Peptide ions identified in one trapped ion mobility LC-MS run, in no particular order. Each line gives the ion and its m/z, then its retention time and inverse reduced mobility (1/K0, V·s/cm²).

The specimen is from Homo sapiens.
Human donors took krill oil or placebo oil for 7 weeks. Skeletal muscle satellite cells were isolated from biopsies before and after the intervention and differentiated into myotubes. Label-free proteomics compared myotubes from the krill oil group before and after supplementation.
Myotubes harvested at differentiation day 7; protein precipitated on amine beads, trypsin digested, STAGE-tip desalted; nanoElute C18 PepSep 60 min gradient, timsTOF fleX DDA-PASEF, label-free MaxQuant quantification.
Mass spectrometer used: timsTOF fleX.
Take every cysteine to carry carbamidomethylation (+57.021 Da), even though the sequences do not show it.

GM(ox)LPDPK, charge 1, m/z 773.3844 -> 1/K0 1.154, RT 10.0 min
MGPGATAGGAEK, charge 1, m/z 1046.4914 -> 1/K0 1.275, RT 7.8 min
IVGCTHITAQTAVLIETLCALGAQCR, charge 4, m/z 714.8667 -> 1/K0 0.879, RT 53.6 min
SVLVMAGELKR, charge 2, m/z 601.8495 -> 1/K0 0.862, RT 30.9 min
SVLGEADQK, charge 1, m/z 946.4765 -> 1/K0 1.273, RT 10.3 min
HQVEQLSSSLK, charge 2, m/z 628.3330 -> 1/K0 0.885, RT 11.5 min
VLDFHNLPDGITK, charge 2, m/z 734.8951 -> 1/K0 0.953, RT 30.8 min
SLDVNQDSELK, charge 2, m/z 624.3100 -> 1/K0 0.874, RT 16.3 min
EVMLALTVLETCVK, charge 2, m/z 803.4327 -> 1/K0 1.032, RT 50.3 min
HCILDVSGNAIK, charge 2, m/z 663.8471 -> 1/K0 0.902, RT 21.7 min
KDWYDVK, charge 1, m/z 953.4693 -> 1/K0 1.275, RT 14.3 min
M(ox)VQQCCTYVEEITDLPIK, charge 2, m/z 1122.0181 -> 1/K0 1.150, RT 40.7 min
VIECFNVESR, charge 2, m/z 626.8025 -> 1/K0 0.865, RT 21.0 min
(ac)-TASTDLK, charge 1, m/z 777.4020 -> 1/K0 1.161, RT 10.7 min
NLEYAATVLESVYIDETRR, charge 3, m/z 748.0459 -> 1/K0 0.917, RT 48.5 min
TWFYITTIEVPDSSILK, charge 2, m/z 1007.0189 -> 1/K0 1.094, RT 55.5 min
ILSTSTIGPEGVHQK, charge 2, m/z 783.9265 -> 1/K0 1.019, RT 17.0 min
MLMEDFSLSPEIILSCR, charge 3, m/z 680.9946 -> 1/K0 0.877, RT 55.6 min
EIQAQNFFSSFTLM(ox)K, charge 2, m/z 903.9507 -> 1/K0 1.032, RT 46.2 min
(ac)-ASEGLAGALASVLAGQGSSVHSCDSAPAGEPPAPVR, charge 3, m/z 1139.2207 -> 1/K0 1.115, RT 54.4 min
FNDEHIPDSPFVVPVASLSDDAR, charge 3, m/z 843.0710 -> 1/K0 0.894, RT 43.2 min
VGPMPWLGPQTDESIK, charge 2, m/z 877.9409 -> 1/K0 1.002, RT 37.3 min
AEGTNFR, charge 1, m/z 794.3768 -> 1/K0 1.165, RT 7.5 min
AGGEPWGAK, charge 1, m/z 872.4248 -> 1/K0 1.230, RT 10.9 min
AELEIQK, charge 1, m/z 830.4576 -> 1/K0 1.212, RT 12.3 min
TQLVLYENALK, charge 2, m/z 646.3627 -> 1/K0 0.911, RT 29.6 min
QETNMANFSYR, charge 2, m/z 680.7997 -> 1/K0 0.893, RT 19.1 min
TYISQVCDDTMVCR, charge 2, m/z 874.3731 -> 1/K0 1.004, RT 24.9 min